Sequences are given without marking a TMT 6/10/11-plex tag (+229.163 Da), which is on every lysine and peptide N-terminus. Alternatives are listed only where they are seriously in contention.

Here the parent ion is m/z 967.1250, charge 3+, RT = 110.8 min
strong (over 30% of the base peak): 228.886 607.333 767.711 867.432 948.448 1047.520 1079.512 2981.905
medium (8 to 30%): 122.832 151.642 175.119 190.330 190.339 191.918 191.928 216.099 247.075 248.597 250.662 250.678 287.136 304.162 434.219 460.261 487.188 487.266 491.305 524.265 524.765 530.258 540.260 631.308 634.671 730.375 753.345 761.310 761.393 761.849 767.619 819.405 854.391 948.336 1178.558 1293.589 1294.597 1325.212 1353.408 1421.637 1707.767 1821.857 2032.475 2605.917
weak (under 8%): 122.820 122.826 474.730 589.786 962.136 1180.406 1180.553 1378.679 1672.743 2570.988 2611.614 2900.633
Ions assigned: y1 at 175.119; y2 at 304.162; y4 at 530.258; y5 at 631.308; y6 at 730.375; y7 at 867.432; y7^2+ at 434.219; y9 at 1079.512; y9^2+ at 540.260; b2 at 460.261; b3 at 607.333; b5 at 819.405; b6 at 948.448; b7 at 1047.520; b8 at 1178.558; b9 at 1293.589; b10 at 1421.637; b13 at 1707.767; y2-17 at 287.136; int. TN at 216.099; int. MD at 247.075; b9 isotope at 1294.597
Best match: TEFPDEVMDQTNAIPDHVTPEER, 0.99
Modifications: only the fixed ones
Formula: C121[13C]4H192N31[15N]O45S
Matched intensity: 50%
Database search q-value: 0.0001
Protein: Ribonuclease R (rnr, A0A7Y7QEJ4)
Location: 236-258
Taxon: Lacticaseibacillus rhamnosus

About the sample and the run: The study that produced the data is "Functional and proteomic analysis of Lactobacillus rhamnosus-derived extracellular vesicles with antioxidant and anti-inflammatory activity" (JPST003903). Sampled organism(s): Lacticaseibacillus rhamnosus. Sample details: strain: BS-Pro-8 (KCTC 15876BP); material: bacterial vesicles (extracellular vesicles and cell-derived vesicles, pooled); method: TMT 6-plex, nano-LC C18, Orbitrap Exploris 480; tmt channels: extracellular vesicles and cell-derived vesicles. Enzymatic digestion was performed using trypsin. Fragmentation = HCD.